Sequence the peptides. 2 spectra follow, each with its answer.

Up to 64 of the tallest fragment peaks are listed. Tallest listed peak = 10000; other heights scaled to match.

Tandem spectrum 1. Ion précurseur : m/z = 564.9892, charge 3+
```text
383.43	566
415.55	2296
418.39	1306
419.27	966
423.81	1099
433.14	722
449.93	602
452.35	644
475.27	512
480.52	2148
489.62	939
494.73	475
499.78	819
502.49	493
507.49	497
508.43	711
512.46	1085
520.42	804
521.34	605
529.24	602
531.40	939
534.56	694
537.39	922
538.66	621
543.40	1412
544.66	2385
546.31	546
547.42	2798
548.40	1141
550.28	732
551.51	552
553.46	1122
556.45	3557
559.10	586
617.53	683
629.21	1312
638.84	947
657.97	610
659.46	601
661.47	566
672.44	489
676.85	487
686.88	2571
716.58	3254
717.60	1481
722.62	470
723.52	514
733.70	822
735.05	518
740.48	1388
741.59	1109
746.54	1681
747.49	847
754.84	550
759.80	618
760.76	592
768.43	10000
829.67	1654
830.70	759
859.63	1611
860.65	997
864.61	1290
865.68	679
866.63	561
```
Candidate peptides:
#1 GTYDLKSVLGQLGITK (prob. 99%)
Share of listed intensity explained: 44%
Cleavage: one end was not made by the enzyme
Assignments: [(415.55, "y8++"), (418.39, "y4"), (480.52, "b9-H2O++"), (489.62, "b9++"), (531.40, "y5"), (550.28, "b5"), (629.21, "y12++"), (638.84, "b12++"), (659.46, "y6"), (661.47, "b6-NH3"), (686.88, "y13++"), (716.58, "y7"), (717.60, "y7 isotope"), (768.43, "y14++"), (829.67, "y8"), (830.70, "y8 isotope"), (864.61, "b8"), (865.68, "b8 isotope")]

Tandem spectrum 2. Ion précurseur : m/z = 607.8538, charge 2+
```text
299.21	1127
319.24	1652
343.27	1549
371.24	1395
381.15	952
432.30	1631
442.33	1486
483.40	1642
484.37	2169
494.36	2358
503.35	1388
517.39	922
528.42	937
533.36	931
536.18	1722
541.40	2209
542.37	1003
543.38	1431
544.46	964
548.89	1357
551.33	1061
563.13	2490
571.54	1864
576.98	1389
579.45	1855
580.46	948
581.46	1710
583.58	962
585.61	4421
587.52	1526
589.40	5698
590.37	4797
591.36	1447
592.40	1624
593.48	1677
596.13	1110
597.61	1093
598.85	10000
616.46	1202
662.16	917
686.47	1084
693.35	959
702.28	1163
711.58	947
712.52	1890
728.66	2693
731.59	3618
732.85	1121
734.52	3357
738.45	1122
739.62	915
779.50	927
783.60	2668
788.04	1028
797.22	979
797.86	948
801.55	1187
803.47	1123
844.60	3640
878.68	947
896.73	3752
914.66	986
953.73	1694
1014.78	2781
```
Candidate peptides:
#1 LSGLLDLALGKD (prob. 99%)
Share of listed intensity explained: 37%
Cleavage: one end was not made by the enzyme
Assignments: [(319.24, "y3"), (343.27, "a4"), (371.24, "b4"), (432.30, "y4"), (484.37, "b5"), (503.35, "y5"), (581.46, "b6-H2O"), (598.85, "precursor-H2O++"), (616.46, "y6"), (712.52, "b7"), (731.59, "y7"), (783.60, "b8"), (844.60, "y8"), (878.68, "b9-H2O"), (896.73, "b9"), (953.73, "b10"), (1014.78, "y10")]

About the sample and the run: Sample conditions: organism: Homo sapiens; material: ancient dental calculus; protein fraction: soluble. Peptides were generated by digestion with trypsin. Fragment tolerance: 0.5 m/z.